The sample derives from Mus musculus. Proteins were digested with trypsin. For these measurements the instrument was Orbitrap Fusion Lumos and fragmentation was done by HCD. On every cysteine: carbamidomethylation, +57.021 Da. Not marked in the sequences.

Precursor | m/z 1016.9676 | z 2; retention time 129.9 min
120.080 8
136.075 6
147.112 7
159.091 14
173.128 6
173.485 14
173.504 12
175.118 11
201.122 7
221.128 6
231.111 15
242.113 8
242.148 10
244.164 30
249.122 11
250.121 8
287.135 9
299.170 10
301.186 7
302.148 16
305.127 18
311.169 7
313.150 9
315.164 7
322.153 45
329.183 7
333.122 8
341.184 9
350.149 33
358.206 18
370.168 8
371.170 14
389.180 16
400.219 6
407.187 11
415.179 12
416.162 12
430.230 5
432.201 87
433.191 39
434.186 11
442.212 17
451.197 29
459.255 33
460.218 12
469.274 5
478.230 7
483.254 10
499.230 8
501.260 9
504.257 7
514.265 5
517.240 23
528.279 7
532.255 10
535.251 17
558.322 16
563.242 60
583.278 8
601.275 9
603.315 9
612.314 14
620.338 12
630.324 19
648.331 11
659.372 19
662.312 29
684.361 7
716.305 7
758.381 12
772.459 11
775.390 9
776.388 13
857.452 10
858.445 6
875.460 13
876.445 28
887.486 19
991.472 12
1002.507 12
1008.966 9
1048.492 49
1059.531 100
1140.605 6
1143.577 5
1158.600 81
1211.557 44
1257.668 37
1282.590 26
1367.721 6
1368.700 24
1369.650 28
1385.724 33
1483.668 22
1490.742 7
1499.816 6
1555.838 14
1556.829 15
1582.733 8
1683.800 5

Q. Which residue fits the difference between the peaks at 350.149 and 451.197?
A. The residue matching the gap of 101.048 is threonine (T), residue mass 101.048.

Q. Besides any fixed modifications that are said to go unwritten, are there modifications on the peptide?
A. None.

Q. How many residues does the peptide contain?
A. The peptide is 17 residues long.

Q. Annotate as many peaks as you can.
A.
y1: 175.118
y3: 432.201
y4: 563.242
y5: 662.312
y6: 775.390
y7: 876.445
y8: 991.472
y9: 1048.492
y10: 1211.557
y11: 1282.590
y13: 1483.668
y14: 1582.733
y15: 1683.800
b2: 350.149
b3: 451.197
y3-NH3: 415.179
b3-H2O: 433.191
b4-H2O: 532.255
a2: 322.153
internal TVN: 315.164
internal YTVN: 478.230
imm Y: 136.075
imm W: 159.091

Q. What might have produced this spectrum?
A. WYTVNSAYGDTIVMPCR
Estimated confidence: 99%

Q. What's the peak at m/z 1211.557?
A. The peak at m/z 1211.557 is y10: the last 10 residues (YGDTIVMPCR), charge 1+.

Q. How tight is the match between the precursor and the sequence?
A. From the calculated m/z, 1016.9664, an error of +1.2 ppm follows.

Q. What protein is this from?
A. CD166 antigen (Alcam, Q61490), residues 28 to 44.

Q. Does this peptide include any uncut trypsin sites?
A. None present.